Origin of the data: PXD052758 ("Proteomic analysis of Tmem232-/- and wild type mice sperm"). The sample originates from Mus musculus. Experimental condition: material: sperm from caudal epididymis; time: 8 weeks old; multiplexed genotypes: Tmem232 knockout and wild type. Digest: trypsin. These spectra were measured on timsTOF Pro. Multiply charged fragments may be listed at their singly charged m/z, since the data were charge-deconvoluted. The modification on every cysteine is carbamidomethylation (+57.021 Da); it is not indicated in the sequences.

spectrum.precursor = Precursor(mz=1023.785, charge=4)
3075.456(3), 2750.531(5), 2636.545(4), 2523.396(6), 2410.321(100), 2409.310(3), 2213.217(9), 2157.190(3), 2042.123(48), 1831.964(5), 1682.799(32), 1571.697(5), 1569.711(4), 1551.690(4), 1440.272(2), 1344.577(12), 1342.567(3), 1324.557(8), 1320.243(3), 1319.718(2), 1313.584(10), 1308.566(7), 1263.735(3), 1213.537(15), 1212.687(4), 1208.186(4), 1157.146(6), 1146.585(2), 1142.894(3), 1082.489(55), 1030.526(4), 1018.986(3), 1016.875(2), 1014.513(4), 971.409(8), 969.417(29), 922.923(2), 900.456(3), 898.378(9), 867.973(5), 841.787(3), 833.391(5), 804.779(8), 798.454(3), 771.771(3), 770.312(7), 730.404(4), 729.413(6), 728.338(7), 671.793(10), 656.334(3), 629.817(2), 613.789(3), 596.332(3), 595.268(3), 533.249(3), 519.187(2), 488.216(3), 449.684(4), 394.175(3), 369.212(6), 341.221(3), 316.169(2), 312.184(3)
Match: HLEGMSDQAIMELNLPTGIPIVYELDQNLKPTKPMR
Confidence: very likely, 90%
PTMs: none | Theoretical neutral mass: 4091.0894 Da | Explained intensity: 73% | Bonds covered: 14 of 35 | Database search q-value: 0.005 | From protein: Phosphoglycerate mutase 2 (Pgam2, O70250) | Position in protein: 196-231 | Species: Mus musculus | Observed mass: 4091.111 Da | Order not shown by the fragments: H1-D7, T17-I19, P20-I21, V22-D26, Q27-K30, P31-R36
Peak assignments: 316.17 [int(AIM)]; 341.22 [int(LNL)]; 369.21 [int(LPTG)]; 449.68 [b8^2+]; 488.22 [int(MELN)]; 671.79 [b12^2+]; 728.34 [b13^2+]; 729.41 [y6]; 770.31 [b7]; 771.77 [y20^3+]; 833.39 [b15-17^2+]; 898.38 [b8]; 969.42 [b9]; 1082.49 [b10]; 1157.15 [y20^2+]; 1212.69 [y10]; 1213.54 [b11]; 1324.56 [b12-18]; 1342.57 [b12]; 1440.27 [y25^2+]; 1551.69 [b14-18]; 1569.71 [b14]; 1682.80 [b15]; 1831.96 [y15]; 2042.12 [y17]; 2410.32 [y21]; 2523.40 [y22]; 2750.53 [y24]